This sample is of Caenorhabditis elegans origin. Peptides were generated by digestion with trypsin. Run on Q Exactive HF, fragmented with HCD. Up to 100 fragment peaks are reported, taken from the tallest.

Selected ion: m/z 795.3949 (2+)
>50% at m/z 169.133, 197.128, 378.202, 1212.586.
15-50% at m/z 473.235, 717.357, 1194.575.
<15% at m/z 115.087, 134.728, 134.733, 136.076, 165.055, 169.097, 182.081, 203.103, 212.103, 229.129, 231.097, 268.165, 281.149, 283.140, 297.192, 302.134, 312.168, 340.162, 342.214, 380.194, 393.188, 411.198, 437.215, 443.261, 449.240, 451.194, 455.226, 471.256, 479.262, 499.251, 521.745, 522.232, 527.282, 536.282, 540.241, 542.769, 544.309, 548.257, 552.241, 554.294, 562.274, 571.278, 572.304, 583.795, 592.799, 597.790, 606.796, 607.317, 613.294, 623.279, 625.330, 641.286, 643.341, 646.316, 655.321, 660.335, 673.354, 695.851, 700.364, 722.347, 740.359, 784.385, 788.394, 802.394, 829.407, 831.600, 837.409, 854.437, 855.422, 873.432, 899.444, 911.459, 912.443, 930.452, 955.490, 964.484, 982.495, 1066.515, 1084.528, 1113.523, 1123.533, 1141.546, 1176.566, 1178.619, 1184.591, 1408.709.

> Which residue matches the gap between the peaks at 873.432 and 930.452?
The gap comes to 57.020. The residue that fits is glycine (G), residue mass 57.021.

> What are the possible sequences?
TEK[+114.0429]VTEAGPGGAPVY [0.99]

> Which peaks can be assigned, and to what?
[(182.081, "y1"), (281.149, "y2"), (378.202, "y3"), (449.240, "y4"), (660.335, "y7"), (717.357, "y8"), (788.394, "y9"), (231.097, "b2"), (473.235, "b3"), (572.304, "b4"), (673.354, "b5"), (802.394, "b6"), (873.432, "b7"), (437.215, "b7^2"), (930.452, "b8"), (1084.528, "b10"), (542.769, "b10^2"), (1141.546, "b11"), (571.278, "b11^2"), (1212.586, "b12"), (606.796, "b12^2"), (655.321, "b13^2"), (1408.709, "b14"), (455.226, "b3-H2O"), (554.294, "b4-H2O"), (784.385, "b6-H2O"), (855.422, "b7-H2O"), (912.443, "b8-H2O"), (1066.515, "b10-H2O"), (1123.533, "b11-H2O"), (562.274, "b11-H2O^2"), (1194.575, "b12-H2O"), (597.790, "b12-H2O^2"), (646.316, "b13-H2O^2"), (695.851, "b14-H2O^2"), (203.103, "a2"), (544.309, "a4"), (1184.591, "a12"), (169.097, "internal-AP"), (169.133, "internal-PV-CO"), (197.128, "internal-PV"), (212.103, "internal-GPG"), (268.165, "internal-APV"), (283.140, "internal-AGPG"), (302.134, "internal-TEA"), (342.214, "internal-K[+114.0429]V"), (380.194, "internal-PGGAP"), (443.261, "internal-K[+114.0429]VT"), (471.256, "internal-EK[+114.0429]V"), (479.262, "internal-PGGAPV"), (136.076, "Y immonium")]

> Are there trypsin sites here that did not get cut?
Missed sites: 0.

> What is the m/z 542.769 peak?
Identity of m/z 542.769: b10^2 - the first 10 residues (TEKVTEAGPG), charge 2+.

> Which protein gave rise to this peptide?
Plectin/eS10 N-terminal domain-containing protein (rps-10, O01869), residues 123 to 137.

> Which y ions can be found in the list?
y1, y2, y3, y4, y7, y8 and y9.